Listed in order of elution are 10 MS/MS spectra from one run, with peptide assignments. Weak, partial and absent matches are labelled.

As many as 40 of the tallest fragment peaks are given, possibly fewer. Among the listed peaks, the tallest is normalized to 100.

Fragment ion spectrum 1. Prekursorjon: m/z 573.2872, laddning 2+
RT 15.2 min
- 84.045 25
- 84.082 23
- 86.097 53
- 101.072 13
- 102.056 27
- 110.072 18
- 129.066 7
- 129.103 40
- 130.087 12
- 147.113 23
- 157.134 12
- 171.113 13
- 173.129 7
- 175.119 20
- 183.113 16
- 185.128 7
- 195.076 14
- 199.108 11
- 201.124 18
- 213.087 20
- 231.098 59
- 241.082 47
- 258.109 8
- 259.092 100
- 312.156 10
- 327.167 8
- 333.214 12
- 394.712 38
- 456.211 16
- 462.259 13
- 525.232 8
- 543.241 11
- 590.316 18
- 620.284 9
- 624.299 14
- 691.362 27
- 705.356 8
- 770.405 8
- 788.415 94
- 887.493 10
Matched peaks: y1 = 147.113, y3 = 333.214, y4 = 462.259, y5 = 590.316, y6 = 691.362, y7 = 788.415, y7 2+ = 394.712, y8 = 887.493, b2 = 259.092, y1-H2O = 129.103, y1-NH3 = 130.087, y7-H2O = 770.405, b2-H2O = 241.082, a1 = 102.056, a2 = 231.098, int PT-CO = 171.113, int PT = 199.108, int QE = 258.109, int PTQ = 327.167, int PTQE = 456.211, int PTQES = 543.241, E-H2O immonium = 84.045, K-NH3 immonium = 84.082, Q immonium = 101.072
Suggested sequence: EEVPTQESVK
Confidence in the match: 99%
Elemental formula: C48H80N12O20; Protein match: Intermembrane lipid transfer protein VPS13A (VPS13A, Q96RL7); Order not shown by the fragments: S8-V9

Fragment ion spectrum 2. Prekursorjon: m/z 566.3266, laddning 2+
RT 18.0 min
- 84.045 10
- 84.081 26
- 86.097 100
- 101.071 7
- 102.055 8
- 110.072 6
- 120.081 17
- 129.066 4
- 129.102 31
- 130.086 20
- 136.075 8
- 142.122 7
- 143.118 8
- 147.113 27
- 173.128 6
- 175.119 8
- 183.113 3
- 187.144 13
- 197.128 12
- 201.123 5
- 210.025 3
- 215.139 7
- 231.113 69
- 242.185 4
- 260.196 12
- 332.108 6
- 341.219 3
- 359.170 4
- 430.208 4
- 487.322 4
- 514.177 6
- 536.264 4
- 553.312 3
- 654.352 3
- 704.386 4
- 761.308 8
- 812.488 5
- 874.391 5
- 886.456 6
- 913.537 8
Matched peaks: no ion series assigned
Suggested sequence: not identified

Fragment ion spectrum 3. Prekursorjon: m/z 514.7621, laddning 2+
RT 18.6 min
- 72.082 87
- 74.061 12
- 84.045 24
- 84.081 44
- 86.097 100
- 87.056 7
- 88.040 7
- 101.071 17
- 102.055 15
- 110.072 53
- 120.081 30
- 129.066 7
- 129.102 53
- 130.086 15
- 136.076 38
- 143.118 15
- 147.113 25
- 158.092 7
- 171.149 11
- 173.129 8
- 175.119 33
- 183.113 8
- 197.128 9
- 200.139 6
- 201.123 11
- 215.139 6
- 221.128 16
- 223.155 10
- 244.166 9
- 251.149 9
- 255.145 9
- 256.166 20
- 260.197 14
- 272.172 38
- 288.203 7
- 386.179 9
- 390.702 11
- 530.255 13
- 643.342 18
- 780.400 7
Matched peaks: y1 = 175.119, y2 = 272.172, y4 = 530.255, y5 = 643.342, y6 = 780.400, y6 2+ = 390.702, b3 = 386.179, y1-NH3 = 158.092, y2-NH3 = 255.145, a1 = 74.061, a2 = 221.128, int HI-CO = 223.155, int HI = 251.149, E-H2O immonium = 84.045, L/I immonium = 86.097, E immonium = 102.055, H immonium = 110.072, F immonium = 120.081
Suggested sequence: TFHIEEPR
Confidence in the match: 99%
Elemental formula: C46H69N13O14; Protein match: GPI-anchor transamidase component PIGT (PIGT, Q969N2); Order not shown by the fragments: T1-F2

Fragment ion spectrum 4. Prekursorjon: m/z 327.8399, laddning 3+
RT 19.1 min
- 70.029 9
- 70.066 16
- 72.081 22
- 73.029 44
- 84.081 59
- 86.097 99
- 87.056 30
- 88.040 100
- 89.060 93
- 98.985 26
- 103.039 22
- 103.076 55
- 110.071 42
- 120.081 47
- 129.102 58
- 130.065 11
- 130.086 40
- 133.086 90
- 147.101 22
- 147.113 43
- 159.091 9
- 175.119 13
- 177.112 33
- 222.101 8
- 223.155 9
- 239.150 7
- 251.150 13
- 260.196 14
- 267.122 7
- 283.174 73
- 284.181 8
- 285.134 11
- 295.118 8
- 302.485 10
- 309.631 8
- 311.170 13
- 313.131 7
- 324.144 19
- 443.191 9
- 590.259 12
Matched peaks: y1 = 147.113, y2 = 260.196, y1-H2O = 129.102, y1-NH3 = 130.086, b5-H2O = 443.191, K-NH3 immonium = 84.081, L/I immonium = 86.097, N immonium = 87.056, F immonium = 120.081
Suggested sequence: SSSQANFIK
Confidence in the match: 40%
Other contenders: something unlisted [60%]

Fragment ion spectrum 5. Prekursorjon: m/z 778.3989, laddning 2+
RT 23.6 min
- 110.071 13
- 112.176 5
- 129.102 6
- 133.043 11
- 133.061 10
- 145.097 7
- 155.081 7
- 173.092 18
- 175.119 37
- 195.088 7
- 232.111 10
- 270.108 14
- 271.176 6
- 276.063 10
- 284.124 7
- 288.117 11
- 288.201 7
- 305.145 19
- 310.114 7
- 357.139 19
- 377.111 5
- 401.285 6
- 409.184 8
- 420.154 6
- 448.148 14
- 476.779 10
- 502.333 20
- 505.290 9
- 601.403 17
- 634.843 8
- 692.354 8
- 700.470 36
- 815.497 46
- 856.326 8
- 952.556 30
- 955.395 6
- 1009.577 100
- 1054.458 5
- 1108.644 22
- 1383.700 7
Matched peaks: y1 = 175.119, y2 = 288.201, y3 = 401.285, y4 = 502.333, y5 = 601.403, y6 = 700.470, y7 = 815.497, y8 = 952.556, y8 2+ = 476.779, y9 = 1009.577, y9 2+ = 505.290, y10 = 1108.644, y11 2+ = 634.843, y12 = 1383.700, y12 2+ = 692.354, b2 = 173.092, b3 = 288.117, b4 = 448.148, b8 = 856.326, b9 = 955.395, b10 = 1054.458, y2-NH3 = 271.176, b2-H2O = 155.081, b3-H2O = 270.108, a2 = 145.097, a4 = 420.154, int GH = 195.088, int DC(cam) = 276.063, int GHD = 310.114, int TDC(cam) = 377.111, int VGHD = 409.184, H immonium = 110.071, C(cam) immonium = 133.043
Suggested sequence: ATDC(cam)VGHDVVTLLR
Confidence in the match: 99%
Elemental formula: C65H110N20O22S; Protein match: Hexokinase-1 (HK1, P19367); Order not shown by the fragments: A1-T2

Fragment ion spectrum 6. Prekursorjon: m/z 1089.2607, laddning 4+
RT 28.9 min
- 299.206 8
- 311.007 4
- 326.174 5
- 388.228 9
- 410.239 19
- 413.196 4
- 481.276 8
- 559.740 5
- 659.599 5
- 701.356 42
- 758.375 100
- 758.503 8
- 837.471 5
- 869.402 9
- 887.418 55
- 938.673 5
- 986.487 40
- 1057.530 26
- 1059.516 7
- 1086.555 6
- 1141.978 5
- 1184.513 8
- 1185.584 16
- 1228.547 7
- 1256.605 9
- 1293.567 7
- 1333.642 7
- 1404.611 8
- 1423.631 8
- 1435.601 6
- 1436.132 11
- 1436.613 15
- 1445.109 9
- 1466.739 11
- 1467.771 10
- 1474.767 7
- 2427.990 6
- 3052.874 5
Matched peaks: y3 = 388.228, y6 = 701.356, y7 = 758.375, y8 = 887.418, y9 = 986.487, y10 = 1057.530, y11 = 1185.584, y12 = 1256.605, y14 = 1466.739, b19 2+ = 1141.978, y8-H2O = 869.402, b25-H2O 2+ = 1435.601, b25-NH3 2+ = 1436.132, int PLAQ = 410.239, int PLAQA = 481.276
Suggested sequence: EM(ox)QENDASM(ox)RDVVFNYLHATAFQGTPLAQAVEGPSENVR
Confidence in the match: 85%
Other contenders: something unlisted [15%]
Elemental formula: C185H285N53O65S2; Protein match: Cytochrome b-c1 complex subunit 1, mitochondrial (UQCRC1, P31930); Order not shown by the fragments: E1-A19, T20-T25, P26-L27, P34-E36, N37-R39

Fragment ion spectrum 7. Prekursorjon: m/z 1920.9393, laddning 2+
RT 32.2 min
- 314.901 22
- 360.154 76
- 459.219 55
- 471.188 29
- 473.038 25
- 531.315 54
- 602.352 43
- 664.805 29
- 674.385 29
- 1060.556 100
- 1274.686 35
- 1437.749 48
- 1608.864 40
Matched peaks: y5 = 531.315, y6 = 602.352, y11 = 1060.556, y13 = 1274.686, y14 = 1437.749, int PFD = 360.154, int PFDV = 459.219
Suggested sequence: ATQQPFDVSAFNASYSDSGLFGIYTISQATAAGDVIK
Confidence in the match: 60%
Other contenders: something unlisted [40%]

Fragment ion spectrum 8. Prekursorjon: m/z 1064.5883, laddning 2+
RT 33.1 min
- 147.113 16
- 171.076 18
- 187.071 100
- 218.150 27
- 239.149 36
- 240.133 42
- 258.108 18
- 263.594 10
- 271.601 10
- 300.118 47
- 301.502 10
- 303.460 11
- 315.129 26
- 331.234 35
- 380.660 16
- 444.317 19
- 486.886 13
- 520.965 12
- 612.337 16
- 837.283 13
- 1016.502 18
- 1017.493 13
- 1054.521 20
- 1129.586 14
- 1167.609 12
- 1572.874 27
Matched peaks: y1 = 147.113, y2 = 218.150, y3 = 331.234, y4 = 444.317, b2 = 171.076, b3 = 300.118, b10 = 1054.521, b11 = 1167.609, int GEQ = 315.129, int PSSNLL = 612.337
Suggested sequence: (ac)-AGEQKPSSNLLEQFILLAK
Confidence in the match: 99%
Elemental formula: C96H158N24O30; Protein match: COP9 signalosome complex subunit 7b (COPS7B, Q9H9Q2); Order not shown by the fragments: A1-G2, Q4-L10, E12-I15

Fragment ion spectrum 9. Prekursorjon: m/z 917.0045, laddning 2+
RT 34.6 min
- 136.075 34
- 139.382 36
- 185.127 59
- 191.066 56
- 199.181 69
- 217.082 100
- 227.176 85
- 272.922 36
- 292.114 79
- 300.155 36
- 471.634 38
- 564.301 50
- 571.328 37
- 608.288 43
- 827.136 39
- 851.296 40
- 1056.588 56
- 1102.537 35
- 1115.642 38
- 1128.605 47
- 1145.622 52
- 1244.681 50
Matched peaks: y2 = 191.066, y3 = 292.114, b2 = 227.176, b12 = 1145.622, b13 = 1244.681, b11-H2O = 1056.588, a2 = 199.181, int LGE = 300.155
Suggested sequence: LLGESVGIFGTAVILATDG
Confidence in the match: 90%
Elemental formula: C83H137N19O27; Protein match: Transmembrane protein 101 (TMEM101, Q96IK0); Order not shown by the fragments: G3-A12, I14-A16, D18-G19

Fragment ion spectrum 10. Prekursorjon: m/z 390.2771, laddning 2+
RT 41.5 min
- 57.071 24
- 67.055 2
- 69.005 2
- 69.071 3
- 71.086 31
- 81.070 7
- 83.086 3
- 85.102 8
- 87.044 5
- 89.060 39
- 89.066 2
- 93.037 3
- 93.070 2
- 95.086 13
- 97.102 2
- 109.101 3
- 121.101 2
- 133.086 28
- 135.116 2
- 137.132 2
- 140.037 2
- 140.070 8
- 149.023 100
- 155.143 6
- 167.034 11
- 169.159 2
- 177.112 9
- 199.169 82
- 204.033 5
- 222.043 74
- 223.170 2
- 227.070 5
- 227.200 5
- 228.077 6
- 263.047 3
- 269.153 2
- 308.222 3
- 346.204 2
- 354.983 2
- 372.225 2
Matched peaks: no ion series assigned
Suggested sequence: unidentified

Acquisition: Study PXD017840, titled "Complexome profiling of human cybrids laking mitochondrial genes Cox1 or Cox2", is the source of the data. Sample origin: Homo sapiens. Blue-native PAGE of mitochondrial complexes, lanes cut into 60 slices; in-gel reduction, alkylation, trypsin digestion; nano-LC C18 30 min gradient on Q Exactive Plus, data-dependent acquisition, label-free. Conditions of this sample: run type: fraction series; strain: 143B osteosarcoma-derived cybrid; genotype: lacking mitochondrial MT-CO1 (Cox1); extract: blue-native gel slice, in-gel tryptic digest; fraction: 31. Protease for the digest: trypsin. Peptides were fragmented with HCD.